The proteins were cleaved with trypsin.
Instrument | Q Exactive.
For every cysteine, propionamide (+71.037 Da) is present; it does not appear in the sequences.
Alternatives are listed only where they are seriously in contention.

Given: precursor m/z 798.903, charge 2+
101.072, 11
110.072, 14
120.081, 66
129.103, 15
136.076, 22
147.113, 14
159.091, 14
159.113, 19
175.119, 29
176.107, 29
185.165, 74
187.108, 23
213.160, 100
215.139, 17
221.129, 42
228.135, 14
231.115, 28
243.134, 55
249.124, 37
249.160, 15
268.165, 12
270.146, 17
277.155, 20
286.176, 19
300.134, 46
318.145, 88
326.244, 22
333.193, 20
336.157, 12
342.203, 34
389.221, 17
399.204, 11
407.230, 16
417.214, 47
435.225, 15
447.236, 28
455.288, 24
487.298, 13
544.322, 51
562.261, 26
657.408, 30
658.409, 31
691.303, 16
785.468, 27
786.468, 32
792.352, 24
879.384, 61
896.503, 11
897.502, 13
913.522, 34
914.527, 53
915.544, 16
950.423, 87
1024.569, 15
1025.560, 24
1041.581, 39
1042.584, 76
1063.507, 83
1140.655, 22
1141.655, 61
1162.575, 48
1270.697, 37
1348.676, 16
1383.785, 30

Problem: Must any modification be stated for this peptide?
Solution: Nope.

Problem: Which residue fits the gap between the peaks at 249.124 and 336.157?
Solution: The separation is 87.033, consistent with serine (S) at residue mass 87.032.

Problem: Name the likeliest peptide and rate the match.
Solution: FTSVVLASTEDNWK (almost certain, 99%)

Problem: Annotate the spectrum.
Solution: 147.113 = y1; 333.193 = y2; 447.236 = y3; 562.261 = y4; 691.303 = y5; 792.352 = y6; 879.384 = y7; 950.423 = y8; 1063.507 = y9; 1162.575 = y10; 1348.676 = y12; 249.124 = b2; 336.157 = b3; 435.225 = b4; 129.103 = y1-18; 231.115 = b2-18; 318.145 = b3-18; 417.214 = b4-18; 221.129 = a2; 407.230 = a4; 268.165 = int. SVV-18; 286.176 = int. SVV; 120.081 = imm(F); 159.091 = imm(W)
Probable second peptide in the scan: LVLEVQQQLGGGVVR (2+, m/z 797.97): 175.119 = y1; 213.160 = b2; 326.244 = b3; 455.288 = b4; 487.298 = y5; 544.322 = y6; 657.408 = y7; 785.468 = y8; 913.522 = y9; 1041.581 = y10; 1140.655 = y11